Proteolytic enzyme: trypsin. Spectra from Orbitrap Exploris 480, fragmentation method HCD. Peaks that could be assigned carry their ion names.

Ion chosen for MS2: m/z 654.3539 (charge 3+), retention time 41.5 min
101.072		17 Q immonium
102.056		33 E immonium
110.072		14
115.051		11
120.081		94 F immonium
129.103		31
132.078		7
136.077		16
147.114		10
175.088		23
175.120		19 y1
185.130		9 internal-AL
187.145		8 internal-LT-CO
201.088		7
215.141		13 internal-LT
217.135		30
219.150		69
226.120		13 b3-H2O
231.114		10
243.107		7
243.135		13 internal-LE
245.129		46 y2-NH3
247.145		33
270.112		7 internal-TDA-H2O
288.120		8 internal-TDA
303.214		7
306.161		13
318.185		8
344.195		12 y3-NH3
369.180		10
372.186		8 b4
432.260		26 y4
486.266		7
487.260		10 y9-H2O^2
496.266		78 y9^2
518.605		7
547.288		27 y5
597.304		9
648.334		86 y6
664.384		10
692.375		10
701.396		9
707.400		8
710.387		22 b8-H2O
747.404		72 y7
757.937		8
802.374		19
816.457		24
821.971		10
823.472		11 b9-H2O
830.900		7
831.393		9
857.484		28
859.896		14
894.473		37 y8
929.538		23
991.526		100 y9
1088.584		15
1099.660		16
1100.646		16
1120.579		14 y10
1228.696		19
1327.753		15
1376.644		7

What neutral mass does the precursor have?
Using (m/z − 1.00728) × 3, the mass is 1960.040 Da.

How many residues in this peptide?
19 residues.

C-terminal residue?
R (arginine).

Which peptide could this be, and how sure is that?
GSVQAALTLEPFVTDAVSR
Match confidence: firm
Probably co-isolated: FVAESVVEGLLAQDVAGKK [z=3] - y1 = 147.11; b2 = 247.15; b3 = 318.19; y8 = 816.46; y11 = 1099.66; y12 = 1228.70